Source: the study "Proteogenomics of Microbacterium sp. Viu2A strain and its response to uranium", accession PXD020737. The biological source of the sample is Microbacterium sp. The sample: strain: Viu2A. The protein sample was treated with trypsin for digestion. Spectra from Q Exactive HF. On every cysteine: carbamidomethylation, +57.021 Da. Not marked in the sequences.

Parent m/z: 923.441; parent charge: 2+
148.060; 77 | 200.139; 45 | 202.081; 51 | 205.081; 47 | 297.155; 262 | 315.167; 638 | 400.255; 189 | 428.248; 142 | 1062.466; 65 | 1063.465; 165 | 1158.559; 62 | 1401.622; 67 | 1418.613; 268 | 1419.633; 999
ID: LSNLPGTTPKTDTEEGGE
Probability: 0.90
Modified residues: none
Molecular formula: C76H124N20O33
Theoretical neutral mass: 1844.8640 Da
Matched intensity: 59%
Bonds covered: 5 of 17
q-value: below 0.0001
Precursor neutral mass: 1844.867 Da
Residues the ladder does not order: L1-N3, P5-T8, P9-G16
Annotated peaks:
148.060: y_1+
202.081: int SN
205.081: y_2+
297.155: b_3-H2O+
315.167: b_3+
400.255: a_4+
428.248: b_4+
1062.466: y_10+
1401.622: y_14-NH3+
1418.613: y_14+